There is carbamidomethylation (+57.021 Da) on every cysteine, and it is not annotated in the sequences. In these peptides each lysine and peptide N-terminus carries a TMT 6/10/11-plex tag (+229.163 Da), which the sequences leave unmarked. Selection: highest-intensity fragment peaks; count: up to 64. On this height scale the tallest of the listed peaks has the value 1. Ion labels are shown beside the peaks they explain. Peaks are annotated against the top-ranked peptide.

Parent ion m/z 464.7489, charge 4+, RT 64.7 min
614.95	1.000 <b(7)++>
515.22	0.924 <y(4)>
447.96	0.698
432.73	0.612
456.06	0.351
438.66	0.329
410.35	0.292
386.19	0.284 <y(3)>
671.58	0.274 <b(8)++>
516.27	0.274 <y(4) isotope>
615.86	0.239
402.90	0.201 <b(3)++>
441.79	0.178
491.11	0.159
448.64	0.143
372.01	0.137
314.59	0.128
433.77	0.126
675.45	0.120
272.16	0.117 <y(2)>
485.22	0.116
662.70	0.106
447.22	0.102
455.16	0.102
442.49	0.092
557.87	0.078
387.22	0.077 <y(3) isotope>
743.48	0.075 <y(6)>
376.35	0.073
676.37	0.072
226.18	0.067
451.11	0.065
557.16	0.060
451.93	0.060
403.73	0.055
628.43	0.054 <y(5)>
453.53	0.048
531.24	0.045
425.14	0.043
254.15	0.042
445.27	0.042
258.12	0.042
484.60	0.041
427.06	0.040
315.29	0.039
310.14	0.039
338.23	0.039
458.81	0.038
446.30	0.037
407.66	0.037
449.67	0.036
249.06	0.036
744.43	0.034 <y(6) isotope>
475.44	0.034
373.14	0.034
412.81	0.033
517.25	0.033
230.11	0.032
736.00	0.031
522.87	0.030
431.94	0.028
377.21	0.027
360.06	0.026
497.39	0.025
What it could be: {"KGCPPDDIENPR": "99%"}
Modifications: only the fixed ones; Chemical formula: C73[13C]8H132N20[15N]2O25S; Bonds covered: 6 of 11; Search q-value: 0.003

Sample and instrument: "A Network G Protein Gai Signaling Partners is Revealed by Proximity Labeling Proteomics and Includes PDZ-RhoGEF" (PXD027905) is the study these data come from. The sample is from Homo sapiens. Proteins were digested with trypsin. Recorded with CID fragmentation (instrument: Orbitrap Fusion). The fragment scans are low resolution (about ±0.5 m/z).